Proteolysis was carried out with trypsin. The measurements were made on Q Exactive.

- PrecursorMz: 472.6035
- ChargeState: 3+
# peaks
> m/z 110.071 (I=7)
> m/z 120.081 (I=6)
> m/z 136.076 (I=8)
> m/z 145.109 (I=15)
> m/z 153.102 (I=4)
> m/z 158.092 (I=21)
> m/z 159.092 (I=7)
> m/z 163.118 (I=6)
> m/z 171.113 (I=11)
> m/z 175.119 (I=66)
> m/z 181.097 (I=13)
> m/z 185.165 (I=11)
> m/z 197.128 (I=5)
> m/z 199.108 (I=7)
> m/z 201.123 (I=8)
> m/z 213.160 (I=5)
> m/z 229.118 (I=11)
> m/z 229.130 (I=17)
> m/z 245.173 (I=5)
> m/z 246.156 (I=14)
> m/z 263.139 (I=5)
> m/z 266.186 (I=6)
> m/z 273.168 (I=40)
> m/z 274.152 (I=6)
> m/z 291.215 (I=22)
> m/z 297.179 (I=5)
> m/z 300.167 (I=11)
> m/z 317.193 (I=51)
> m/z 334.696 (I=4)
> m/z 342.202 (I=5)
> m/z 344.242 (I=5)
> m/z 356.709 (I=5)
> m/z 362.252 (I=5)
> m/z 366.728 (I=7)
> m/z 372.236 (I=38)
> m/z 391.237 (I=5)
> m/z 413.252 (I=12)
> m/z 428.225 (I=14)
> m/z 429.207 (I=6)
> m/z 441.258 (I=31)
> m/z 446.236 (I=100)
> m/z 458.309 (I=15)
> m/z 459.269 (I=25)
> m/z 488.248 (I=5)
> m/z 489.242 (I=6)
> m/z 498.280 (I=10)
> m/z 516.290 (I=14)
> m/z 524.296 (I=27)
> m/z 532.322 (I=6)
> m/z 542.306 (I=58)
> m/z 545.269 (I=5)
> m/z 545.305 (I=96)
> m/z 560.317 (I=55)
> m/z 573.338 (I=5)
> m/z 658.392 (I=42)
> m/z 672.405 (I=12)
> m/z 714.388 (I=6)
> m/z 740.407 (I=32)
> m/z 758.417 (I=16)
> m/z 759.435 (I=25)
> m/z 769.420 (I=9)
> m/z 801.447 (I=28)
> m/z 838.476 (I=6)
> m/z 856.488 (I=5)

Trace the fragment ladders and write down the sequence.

Neutral mass 1414.789 Da (precursor m/z 472.6035, 3+).

Here is the y series, read from the C-terminus and starting from water plus a proton (19.018):
y1 175.119: +156.101 = R
y2 246.156: +71.037 = A
y3 317.193: +71.037 = A
y4 446.236: +129.043 = E
y5 545.305: +99.069 = V
y6 658.392: +113.087 = L/I
y7 759.435: +101.043 = T
y8 856.488: +97.053 = P
MH+ minus the last y ion: 559.31 = an unresolved gap

b-ion series, N-terminus onward, starting at 1.007 (a proton):
b1 273.168: +272.161 = Q with the terminal +144.10
b2 372.236: +99.068 = V
b3 459.269: +87.033 = S
b4 560.317: +101.048 = T
b6 758.417: +198.100 = a mass that would fit P + T

With a calculated mass of 1414.790 Da, [+144.1021]-QVSTPTLVEAAR is the matched peptide. Caveat: nothing in these steps tells L from I.

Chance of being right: 99%
Interpreted peaks:
| m/z | ion |
|---|---|
| 175.119 | y1 |
| 246.156 | y2 |
| 317.193 | y3 |
| 446.236 | y4 |
| 545.305 | y5 |
| 658.392 | y6 |
| 759.435 | y7 |
| 856.488 | y8 |
| 273.168 | b1 |
| 372.236 | b2 |
| 459.269 | b3 |
| 560.317 | b4 |
| 758.417 | b6 |
| 158.092 | y1-NH3 |
| 229.130 | y2-NH3 |
| 300.167 | y3-NH3 |
| 428.225 | y4-H2O |
| 429.207 | y4-NH3 |
| 838.476 | y8-H2O |
| 441.258 | b3-H2O |
| 542.306 | b4-H2O |
| 740.407 | b6-H2O |
| 245.173 | a1 |
| 344.242 | a2 |
| 532.322 | a4 |
| 171.113 | int(TP-CO) |
| 181.097 | int(TP-H2O) |
| 185.165 | int(LV-CO) |
| 199.108 | int(TP) |
| 201.123 | int(VE-CO) |
| 213.160 | int(LV) |
| 229.118 | int(VE) |
| 342.202 | int(LVE) |
| 145.109 | cleaved tag |